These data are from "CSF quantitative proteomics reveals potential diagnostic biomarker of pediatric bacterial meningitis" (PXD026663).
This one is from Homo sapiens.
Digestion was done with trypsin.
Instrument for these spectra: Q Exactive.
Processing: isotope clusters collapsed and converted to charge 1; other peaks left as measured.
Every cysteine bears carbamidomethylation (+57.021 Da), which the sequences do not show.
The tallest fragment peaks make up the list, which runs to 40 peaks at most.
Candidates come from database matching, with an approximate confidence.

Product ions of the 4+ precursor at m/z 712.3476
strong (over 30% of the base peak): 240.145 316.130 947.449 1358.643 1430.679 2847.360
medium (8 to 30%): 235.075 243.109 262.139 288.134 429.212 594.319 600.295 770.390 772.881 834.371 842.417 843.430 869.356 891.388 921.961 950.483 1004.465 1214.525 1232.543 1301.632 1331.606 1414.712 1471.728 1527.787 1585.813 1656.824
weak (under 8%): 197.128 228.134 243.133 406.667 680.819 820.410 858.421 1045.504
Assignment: none found
Observed mass: 2845.361 Da